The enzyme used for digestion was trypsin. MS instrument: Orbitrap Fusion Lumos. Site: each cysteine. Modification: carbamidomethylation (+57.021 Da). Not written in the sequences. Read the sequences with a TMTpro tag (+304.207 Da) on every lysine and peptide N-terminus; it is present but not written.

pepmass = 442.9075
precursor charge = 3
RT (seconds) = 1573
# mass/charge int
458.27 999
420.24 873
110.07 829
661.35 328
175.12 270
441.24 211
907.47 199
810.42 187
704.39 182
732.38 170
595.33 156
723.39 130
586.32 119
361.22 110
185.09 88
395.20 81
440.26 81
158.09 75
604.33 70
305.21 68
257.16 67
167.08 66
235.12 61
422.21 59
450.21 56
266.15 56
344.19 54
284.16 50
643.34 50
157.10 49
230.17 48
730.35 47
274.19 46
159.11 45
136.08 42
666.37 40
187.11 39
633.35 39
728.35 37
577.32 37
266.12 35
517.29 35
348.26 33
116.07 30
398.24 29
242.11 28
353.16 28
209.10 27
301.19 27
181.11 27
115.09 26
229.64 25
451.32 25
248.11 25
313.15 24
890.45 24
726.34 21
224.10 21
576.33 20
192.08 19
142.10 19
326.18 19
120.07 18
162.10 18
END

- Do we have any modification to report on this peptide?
  None to report.

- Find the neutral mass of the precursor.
  1325.701 Da, obtained as 3 × (m/z − 1.00728).

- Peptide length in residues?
  Residue count: 10.

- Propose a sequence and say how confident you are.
  DPSGAHPSVR
Posterior probability: 99%

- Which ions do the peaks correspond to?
  - 175.12: y(1)
- 274.19: y(2)
- 361.22: y(3)
- 458.27: y(4)
- 229.64: y(4)++
- 595.33: y(5)
- 666.37: y(6)
- 723.39: y(7)
- 810.42: y(8)
- 907.47: y(9)
- 420.24: b(1)
- 517.29: b(2)
- 604.33: b(3)
- 661.35: b(4)
- 732.38: b(5)
- 158.09: y(1)-NH3
- 257.16: y(2)-NH3
- 344.19: y(3)-NH3
- 440.26: y(4)-H2O
- 441.24: y(4)-NH3
- 577.32: y(5)-H2O
- 890.45: y(9)-NH3
- 586.32: b(3)-H2O
- 643.34: b(4)-H2O
- 576.33: a(3)
- 633.35: a(4)
- 704.39: a(5)
- 157.10: int(PS-CO)
- 159.11: int(SV-CO)
- 167.08: int(PS-H2O)
- 181.11: int(AH-CO)
- 185.09: int(PS)
- 187.11: int(SV)
- 209.10: int(AH)
- 224.10: int(PSG-H2O)
- 235.12: int(HP)
- 242.11: int(PSG)
- 266.12: int(GAH)
- 313.15: int(PSGA)
- 353.16: int(SGAH)
- 450.21: int(PSGAH)
- 110.07: immonium H
- 305.21: intact tag

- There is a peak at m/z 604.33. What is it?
  m/z 604.33 is labelled b(3), which refers to the first 3 residues (DPS), charge 1+.

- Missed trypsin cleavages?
  Missed sites: 0.

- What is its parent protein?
  KH domain-containing, RNA-binding, signal transduction-associated protein 1 (Khdrbs1, Q60749), residues 22 to 31.